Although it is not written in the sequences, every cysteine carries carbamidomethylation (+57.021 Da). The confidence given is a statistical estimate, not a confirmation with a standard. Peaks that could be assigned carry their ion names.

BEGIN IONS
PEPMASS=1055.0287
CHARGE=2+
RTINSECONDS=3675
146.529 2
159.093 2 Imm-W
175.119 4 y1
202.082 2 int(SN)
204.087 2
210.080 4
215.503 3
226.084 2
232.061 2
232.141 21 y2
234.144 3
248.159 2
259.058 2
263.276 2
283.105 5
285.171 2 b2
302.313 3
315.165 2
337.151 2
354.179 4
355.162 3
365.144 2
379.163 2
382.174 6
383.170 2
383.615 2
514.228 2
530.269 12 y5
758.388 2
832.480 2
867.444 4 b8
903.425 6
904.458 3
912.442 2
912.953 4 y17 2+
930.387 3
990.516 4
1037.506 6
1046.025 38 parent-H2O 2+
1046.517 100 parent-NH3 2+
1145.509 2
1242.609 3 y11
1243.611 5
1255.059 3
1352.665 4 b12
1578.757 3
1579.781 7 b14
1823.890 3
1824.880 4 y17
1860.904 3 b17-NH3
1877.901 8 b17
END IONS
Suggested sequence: QRPGQ[+0.9840]GLEWIGEINPSNGR [25%] or QRPGQGLEWIGEIN[+0.9840]PSNGR [20%] or QRPGQGLEWIGEINPSN[+0.9840]GR [5%] or something unlisted [50%]
Localization is not certain.

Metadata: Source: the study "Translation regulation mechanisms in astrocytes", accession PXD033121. Organism: Mus musculus. Digest: trypsin. The instrument was Q Exactive HF, and the fragmentation method was HCD.